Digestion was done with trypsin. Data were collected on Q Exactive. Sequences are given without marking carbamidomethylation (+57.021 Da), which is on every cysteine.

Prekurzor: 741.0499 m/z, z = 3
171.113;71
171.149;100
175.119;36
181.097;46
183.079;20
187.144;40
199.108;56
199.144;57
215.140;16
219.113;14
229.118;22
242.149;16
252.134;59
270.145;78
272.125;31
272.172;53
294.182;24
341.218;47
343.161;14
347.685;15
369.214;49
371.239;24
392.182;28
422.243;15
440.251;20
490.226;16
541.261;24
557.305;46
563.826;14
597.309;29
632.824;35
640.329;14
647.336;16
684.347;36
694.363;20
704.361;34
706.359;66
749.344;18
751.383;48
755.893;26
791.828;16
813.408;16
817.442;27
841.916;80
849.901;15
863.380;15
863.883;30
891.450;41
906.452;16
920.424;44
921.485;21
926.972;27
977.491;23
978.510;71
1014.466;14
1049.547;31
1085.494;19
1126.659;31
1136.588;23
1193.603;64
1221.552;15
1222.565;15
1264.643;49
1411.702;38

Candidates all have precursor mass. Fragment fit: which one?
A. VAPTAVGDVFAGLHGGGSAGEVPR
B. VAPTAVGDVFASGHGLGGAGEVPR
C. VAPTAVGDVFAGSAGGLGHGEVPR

VAPTAVGDVFAGSAGGLGHGEVPR, candidate C. b and y ions with a match: 20 for A, 20 for B and 26 for C.

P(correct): 99%
Interpreted peaks: b2 (171.11), y1 (175.12), int PT-H2O (181.10), int PT (199.11), int FA (219.11), int EV (229.12), int APT-H2O (252.13), int APT (270.15), int VGD (272.13), y2 (272.17), a4 (341.22), int AVGD (343.16), y6²⁺ (347.69), b4 (369.21), y3 (371.24), b5-H2O (422.24), b5 (440.25), int PTAVGD (541.26), y5 (557.31), y13²⁺ (597.31), y14²⁺ (632.82), y22³⁺ (684.35), y6 (694.36), y15²⁺ (706.36), y7 (751.38), y16²⁺ (755.89), y17²⁺ (813.41), y18²⁺ (841.92), y19²⁺ (891.45), y9 (921.49), y20²⁺ (926.97), y21²⁺ (977.49), y10 (978.51), y11 (1049.55), y12 (1136.59), y13 (1193.60), y14 (1264.64), y15 (1411.70)